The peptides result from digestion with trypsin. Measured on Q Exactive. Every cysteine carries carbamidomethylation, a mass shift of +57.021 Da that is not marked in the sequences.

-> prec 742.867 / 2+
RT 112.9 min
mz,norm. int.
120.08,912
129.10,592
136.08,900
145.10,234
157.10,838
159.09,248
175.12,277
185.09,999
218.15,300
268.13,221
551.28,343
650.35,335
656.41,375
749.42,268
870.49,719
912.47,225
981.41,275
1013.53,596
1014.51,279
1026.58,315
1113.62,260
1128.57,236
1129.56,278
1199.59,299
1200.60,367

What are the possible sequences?
SPTADTYVVFGEAK
Posterior probability: 99%
Runners-up: none found

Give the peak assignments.
218.15 [y2], 551.28 [y5], 650.35 [y6], 749.42 [y7], 912.47 [y8], 1013.53 [y9], 1128.57 [y10], 1199.59 [y11], 185.09 [b2], 129.10 [y1-H2O], 268.13 [b3-H2O], 157.10 [a2], 120.08 [F immonium], 136.08 [Y immonium], 1200.60 [y11 M+1]

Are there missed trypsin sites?
Missed cleavages: none.

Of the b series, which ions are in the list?
b2.

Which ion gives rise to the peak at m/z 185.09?
m/z 185.09 is b2: the first 2 residues (SP), charge 1+.

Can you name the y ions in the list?
y2, y5, y6, y7, y8, y9, y10 and y11.